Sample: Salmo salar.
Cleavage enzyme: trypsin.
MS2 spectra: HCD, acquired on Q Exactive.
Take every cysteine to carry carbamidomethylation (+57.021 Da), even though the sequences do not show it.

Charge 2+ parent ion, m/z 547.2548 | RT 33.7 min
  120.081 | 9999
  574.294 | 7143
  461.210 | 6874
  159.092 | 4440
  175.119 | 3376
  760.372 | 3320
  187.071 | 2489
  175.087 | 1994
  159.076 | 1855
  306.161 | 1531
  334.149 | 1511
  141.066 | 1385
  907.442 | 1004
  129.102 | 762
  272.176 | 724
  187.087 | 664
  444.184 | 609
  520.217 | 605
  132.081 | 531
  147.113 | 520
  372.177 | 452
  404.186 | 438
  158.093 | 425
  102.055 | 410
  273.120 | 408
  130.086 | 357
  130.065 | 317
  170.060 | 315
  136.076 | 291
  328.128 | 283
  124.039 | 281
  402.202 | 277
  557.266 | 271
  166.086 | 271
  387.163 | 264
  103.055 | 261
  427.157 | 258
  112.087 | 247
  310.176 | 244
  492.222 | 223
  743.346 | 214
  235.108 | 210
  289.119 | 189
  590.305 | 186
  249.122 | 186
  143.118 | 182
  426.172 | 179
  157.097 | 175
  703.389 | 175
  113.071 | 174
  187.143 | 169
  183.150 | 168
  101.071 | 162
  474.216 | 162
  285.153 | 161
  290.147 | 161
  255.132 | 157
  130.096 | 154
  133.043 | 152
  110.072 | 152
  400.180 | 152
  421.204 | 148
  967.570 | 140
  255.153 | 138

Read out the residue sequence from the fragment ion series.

Converting the precursor at m/z 547.2548 (2+) to neutral mass gives 1092.495 Da.

y ladder, starting at 19.018 for water plus a proton, read from the C-terminus:
y1 175.119: +156.101 = R
y2 290.147: +115.028 = D
y3 404.186: +114.039 = N
y4 461.210: +57.024 = G
y5 574.294: +113.084 = L/I
y6 760.372: +186.078 = W
y7 907.442: +147.070 = F
From the end of the y ladder to the whole peptide (MH+): 186.06 = possibly W, or A + D, or E + G

Beginning at a proton (1.007), read the b ions from the N-terminus:
b? 187.071: +186.064 = possibly W, or A + D, or E + G
b? 520.217: +333.146 = possibly F + W

Together the steps give <186.064>FWLGNDR, with each open stretch written as its mass. L = Leu or Ile.

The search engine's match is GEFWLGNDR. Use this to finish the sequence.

186.064: GE, 186.064 by calculation
The whole peptide comes to 1092.499 Da, against 1092.495 measured.

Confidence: confident
Interpreted peaks: 120.081 immonium F | 574.294 y5 | 461.210 y4 | 159.092 immonium W | 175.119 y1 | 760.372 y6 | 187.071 b2 | 159.076 a2 | 907.442 y7 | 444.184 y4-NH3 | 520.217 b4 | 372.177 y6-NH3²⁺ | 404.186 y3 | 158.093 y1-NH3 | 102.055 immonium E | 273.120 y2-NH3 | 557.266 y5-NH3 | 387.163 y3-NH3 | 112.087 immonium R-NH3 | 492.222 a4 | 743.346 y6-NH3 | 285.153 internal LGN | 290.147 y2 | 400.180 internal LGND